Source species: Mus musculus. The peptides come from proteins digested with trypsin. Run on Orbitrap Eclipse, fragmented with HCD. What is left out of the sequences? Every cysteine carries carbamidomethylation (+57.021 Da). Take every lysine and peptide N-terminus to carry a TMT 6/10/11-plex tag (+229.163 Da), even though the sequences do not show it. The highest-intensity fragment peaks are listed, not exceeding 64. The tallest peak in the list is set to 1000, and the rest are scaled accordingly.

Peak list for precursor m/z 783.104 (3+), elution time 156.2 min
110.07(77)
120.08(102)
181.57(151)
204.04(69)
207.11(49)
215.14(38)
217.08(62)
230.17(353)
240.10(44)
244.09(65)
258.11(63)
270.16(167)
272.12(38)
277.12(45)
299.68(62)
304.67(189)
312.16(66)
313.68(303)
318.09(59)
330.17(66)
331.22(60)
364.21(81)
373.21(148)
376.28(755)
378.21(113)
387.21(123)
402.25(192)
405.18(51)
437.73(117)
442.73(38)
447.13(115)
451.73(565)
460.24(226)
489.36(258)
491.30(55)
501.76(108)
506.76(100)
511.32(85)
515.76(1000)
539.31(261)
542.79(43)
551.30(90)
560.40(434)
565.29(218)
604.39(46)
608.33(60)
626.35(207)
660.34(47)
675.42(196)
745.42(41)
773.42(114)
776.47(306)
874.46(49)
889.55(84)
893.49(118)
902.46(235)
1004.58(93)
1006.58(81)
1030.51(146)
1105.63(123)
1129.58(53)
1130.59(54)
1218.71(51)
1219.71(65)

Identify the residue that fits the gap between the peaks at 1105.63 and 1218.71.
gap=113.08; residue=leucine or isoleucine (L/I); residue mass=113.08

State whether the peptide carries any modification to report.
No, there is none to report.

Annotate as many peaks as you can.
110.07 immonium H, 120.08 immonium F, 215.14 internal LT, 217.08 internal TD, 230.17 whole tag, 240.10 internal EQ-H2O, 258.11 internal EQ, 270.16 b3²⁺, 277.12 internal FE, 304.67 b4-H2O²⁺, 312.16 internal LTD-H2O, 313.68 b4²⁺, 330.17 internal LTD, 331.22 b1, 376.28 y1, 378.21 b5-H2O²⁺, 387.21 b5²⁺, 402.25 b2, 405.18 internal FEQ, 442.73 b6-H2O²⁺, 451.73 b6²⁺, 489.36 y2, 506.76 b7-H2O²⁺, 511.32 a3, 515.76 b7²⁺, 539.31 b3, 560.40 y3, 565.29 b8²⁺, 608.33 b4-H2O, 626.35 b4, 675.42 y4, 745.42 a5, 773.42 b5, 776.47 y5, 874.46 a6, 889.55 y6, 902.46 b6, 1004.58 y7, 1030.51 b7, 1105.63 y8, 1129.58 b8, 1130.59 b8 isotope, 1218.71 y9, 1219.71 y9 isotope

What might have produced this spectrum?
TAHSFEQVLTDITDAIK (confidence 0.99)

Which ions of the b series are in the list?
b1, b2, b3, b4, b5, b6, b7 and b8.

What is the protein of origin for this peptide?
Serine/threonine-protein kinase DCLK1 (Dclk1, Q9JLM8), residues 209 to 225.

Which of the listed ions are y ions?
y1, y2, y3, y4, y5, y6, y7, y8 and y9.

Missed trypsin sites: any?
None were missed.